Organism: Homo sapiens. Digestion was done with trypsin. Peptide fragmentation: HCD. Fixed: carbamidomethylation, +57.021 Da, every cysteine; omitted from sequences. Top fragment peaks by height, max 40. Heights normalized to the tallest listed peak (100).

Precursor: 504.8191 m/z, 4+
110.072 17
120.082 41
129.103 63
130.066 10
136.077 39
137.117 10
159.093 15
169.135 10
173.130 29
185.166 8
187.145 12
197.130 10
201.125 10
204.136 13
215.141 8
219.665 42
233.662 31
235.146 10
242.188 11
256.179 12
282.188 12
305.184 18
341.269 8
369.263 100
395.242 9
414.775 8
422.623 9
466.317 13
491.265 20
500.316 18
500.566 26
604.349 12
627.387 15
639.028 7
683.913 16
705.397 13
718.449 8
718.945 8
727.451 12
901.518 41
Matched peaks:
204.136,y2
305.184,y3
491.265,y4
604.349,y5
705.397,y6
901.518,y8
727.451,y13++
256.179,b2
369.263,b3
466.317,b4
233.662,b4++
282.188,b5++
129.103,y1-H2O
718.449,y13-H2O++
120.082,b2-NH3++
341.269,a3
500.316,p-H2O++++
500.566,p-NH3++++
169.135,PV-CO internal
173.130,VT-CO internal
187.145,TI-CO internal
197.130,PV internal
201.125,VT internal
215.141,TI internal
242.188,LK internal
159.093,Imm-W
718.945,y13-H2O++ isotope
Candidate: VRLPPPTILKPVTLWTGK - 99%
Calculated monoisotopic mass: 2015.2296 Da | Precursor mass error: +8.8 ppm | Backbone bonds with an ion: 10 of 17 | Species: Homo sapiens | Measured neutral mass: 2015.247 Da | Order not fixed by the main ion series: V1-R2, P6-K10, P11-V12, G17-K18